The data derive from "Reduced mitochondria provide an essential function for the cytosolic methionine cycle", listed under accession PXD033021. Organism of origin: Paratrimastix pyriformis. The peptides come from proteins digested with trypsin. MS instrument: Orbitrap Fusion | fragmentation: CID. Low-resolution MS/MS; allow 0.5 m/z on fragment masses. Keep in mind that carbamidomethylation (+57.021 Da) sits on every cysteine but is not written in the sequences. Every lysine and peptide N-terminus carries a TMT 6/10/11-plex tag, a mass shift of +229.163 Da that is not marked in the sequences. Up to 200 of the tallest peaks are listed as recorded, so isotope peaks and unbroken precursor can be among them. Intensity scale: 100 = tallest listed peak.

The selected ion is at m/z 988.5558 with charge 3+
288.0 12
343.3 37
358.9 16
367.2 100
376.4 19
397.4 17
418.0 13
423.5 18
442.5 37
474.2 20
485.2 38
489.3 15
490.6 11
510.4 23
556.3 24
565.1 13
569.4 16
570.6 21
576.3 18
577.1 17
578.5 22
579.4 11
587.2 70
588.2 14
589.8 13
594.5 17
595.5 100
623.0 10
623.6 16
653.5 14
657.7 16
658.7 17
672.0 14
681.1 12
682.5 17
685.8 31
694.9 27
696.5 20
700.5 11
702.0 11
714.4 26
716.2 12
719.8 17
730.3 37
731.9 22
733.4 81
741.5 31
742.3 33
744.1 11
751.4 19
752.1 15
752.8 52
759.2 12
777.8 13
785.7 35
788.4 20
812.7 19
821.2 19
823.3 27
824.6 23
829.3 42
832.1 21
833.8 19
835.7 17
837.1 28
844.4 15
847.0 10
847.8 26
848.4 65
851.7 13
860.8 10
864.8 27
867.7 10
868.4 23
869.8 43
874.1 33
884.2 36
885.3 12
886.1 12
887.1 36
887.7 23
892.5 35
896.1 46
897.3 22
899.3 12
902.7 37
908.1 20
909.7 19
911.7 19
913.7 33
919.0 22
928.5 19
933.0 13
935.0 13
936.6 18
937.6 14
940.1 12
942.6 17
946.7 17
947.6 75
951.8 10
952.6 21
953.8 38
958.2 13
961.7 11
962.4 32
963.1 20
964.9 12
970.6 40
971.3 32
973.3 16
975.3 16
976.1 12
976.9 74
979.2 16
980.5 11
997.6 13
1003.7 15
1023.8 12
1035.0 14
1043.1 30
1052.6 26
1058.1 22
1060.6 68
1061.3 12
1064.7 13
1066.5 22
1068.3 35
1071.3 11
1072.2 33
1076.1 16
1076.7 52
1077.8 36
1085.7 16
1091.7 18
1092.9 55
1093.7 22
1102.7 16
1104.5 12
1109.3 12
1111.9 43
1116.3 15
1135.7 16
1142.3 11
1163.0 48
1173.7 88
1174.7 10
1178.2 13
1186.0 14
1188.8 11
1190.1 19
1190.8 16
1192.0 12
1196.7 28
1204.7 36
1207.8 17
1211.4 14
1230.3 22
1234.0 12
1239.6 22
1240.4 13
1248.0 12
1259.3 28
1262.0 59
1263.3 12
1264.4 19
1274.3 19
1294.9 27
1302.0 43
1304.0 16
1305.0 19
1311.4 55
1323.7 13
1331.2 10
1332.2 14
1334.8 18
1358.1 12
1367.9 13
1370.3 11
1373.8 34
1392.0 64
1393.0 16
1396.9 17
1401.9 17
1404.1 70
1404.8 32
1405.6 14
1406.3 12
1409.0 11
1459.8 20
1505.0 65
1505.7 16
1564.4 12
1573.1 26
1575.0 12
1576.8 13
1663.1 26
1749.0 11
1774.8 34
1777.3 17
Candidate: LVNWSCALQSAISDIEVDKK
Chance of being right: 0.99
Competing matches: none
PTMs: only the fixed ones
Formula: C123[13C]12H222N29[15N]3O39S
Precursor error: +1.7 ppm
Taxon: Paratrimastix pyriformis
Residues the ladder does not order: C6-A7, S13-D14
Assigned peaks: b1 (343.3), y1 (376.4), b2 (442.5), b3 (556.3), y6^2 (595.5), b10^2 (694.9), b11^2 (730.3), y2 (733.4), y16^3 (741.5), b4 (742.3), y10^2 (788.4), y11^2 (832.1), y3 (848.4), y12^2 (896.1), y4 (947.6), y13^2 (952.6), b7 (1060.6), y15^2 (1068.3), y5 (1076.7), y5 13C (1077.8), y16^2 (1111.9), b18^2 (1116.3), b8 (1173.7), b8 13C (1174.7), y17^2 (1204.7), y18^2 (1262.0), b19^2 (1294.9), y19^2 (1311.4), y8 (1392.0), y8 13C (1393.0), b11 (1459.8), y9 (1505.0), y11 (1663.1), b14 (1774.8)